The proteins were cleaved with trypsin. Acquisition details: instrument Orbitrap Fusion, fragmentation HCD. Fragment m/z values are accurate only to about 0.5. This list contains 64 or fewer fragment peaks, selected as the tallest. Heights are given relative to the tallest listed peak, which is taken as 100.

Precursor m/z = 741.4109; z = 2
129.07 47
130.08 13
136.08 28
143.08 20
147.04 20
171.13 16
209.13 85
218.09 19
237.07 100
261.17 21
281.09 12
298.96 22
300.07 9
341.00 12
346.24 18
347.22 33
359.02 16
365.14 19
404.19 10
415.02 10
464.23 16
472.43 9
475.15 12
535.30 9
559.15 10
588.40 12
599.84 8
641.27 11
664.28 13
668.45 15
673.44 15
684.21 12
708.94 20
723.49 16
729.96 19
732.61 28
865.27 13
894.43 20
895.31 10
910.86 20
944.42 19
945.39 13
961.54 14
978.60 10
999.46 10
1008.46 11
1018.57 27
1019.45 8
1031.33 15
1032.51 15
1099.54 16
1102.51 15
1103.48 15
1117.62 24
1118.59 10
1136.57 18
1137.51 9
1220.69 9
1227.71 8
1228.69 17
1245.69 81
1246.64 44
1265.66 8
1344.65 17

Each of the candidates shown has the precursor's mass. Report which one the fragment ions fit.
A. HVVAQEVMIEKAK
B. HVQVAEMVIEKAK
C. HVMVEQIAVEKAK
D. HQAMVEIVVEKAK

B
b and y ions that find a matching peak: 13 for A, 18 for B, 9 for C and 8 for D.

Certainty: 99%
Interpreted peaks: y1-18 = 129.07, y1 = 147.04, a2 = 209.13, y2 = 218.09, b2 = 237.07, y3 = 346.24, b3-18 = 347.22, b3 = 365.14, b4 = 464.23, y4 = 475.15, b5 = 535.30, y5 = 588.40, b6 = 664.28, b12^2+ = 668.45, parent-18^2+ = 732.61, b8 = 894.43, b8 M+1 = 895.31, y9 = 1018.57, y9 M+1 = 1019.45, y10 = 1117.62, b10 = 1136.57, b10 M+1 = 1137.51, y11-18 = 1227.71, y11 = 1245.69, y11 M+1 = 1246.64, y12 = 1344.65